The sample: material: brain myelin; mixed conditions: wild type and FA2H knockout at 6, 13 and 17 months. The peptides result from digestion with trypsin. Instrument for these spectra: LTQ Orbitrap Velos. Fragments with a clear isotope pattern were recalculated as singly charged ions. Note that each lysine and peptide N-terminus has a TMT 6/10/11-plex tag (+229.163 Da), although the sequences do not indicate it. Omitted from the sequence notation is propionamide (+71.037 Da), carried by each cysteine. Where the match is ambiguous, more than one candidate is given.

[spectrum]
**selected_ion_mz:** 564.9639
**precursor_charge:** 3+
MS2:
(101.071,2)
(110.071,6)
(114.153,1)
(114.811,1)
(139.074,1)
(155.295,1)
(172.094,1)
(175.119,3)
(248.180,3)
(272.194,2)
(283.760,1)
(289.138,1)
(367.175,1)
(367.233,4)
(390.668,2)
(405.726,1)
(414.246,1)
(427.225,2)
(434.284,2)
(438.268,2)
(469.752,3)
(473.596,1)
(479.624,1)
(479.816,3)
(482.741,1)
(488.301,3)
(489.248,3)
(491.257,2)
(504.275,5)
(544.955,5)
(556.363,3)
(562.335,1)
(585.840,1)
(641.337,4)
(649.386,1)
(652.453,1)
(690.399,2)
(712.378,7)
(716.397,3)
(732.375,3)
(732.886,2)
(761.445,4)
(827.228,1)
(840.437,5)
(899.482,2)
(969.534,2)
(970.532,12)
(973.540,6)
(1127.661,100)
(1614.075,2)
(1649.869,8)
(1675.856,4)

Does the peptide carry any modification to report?
Yes, it is modified: deamidation on Q5.

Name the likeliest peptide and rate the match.
GSRGQ(deam)HQAHSLER
Certainty: good

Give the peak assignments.
Imm-Q (101.071), Imm-H (110.071), y1 (175.119), b6++ (427.225), b7-NH3++ (482.741), y8++ (489.248), b7++ (491.257), y4 (504.275), y5 (641.337), y6 (712.378), b5 (716.397), y7 (840.437)